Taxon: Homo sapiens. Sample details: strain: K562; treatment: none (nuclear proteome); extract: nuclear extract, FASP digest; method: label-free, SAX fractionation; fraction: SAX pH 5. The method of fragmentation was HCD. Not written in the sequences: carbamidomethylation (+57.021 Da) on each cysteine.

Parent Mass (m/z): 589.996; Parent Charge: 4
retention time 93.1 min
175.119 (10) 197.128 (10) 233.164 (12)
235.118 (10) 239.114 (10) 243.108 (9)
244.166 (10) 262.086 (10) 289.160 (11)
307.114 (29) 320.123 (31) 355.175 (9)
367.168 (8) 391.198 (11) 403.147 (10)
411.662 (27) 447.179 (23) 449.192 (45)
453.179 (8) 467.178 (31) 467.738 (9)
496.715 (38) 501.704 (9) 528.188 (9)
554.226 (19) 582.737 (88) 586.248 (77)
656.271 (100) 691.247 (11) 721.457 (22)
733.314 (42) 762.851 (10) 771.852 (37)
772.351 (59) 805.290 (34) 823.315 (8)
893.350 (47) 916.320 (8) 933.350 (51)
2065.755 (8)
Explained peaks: {"y1 +R": 175.12, "y2 +N": 289.16, "y3 +C": 449.19, "y4 +H": 586.25, "y5 +F": 733.31, "y5++": 367.17, "y6 +C": 893.35, "y6++": 447.18, "y7++ +V": 496.72, "y8++ +D": 554.23, "y9++ +G": 582.74, "y10++ +F": 656.27, "b4": 528.19, "b5 +Y": 691.25, "b6 +N": 805.29, "b6++": 403.15, "b7 +Q": 933.35, "b7++": 467.18, "b7-NH3": 916.32, "a2": 262.09, "int TH": 239.11, "int NQ": 243.11, "int FGD": 320.12}
Shortlist: {"CETHYNQLFGDVCFHCNR": "firm"}
Elemental formula: C99H141N31O31S3
Calculated mass: 2355.9572 Da
Source protein: LIM and senescent cell antigen-like-containing domain protein 1 (LIMS1, P48059)
Location: 240-257
Protein's organism: Homo sapiens
Neutral mass: 2355.955 Da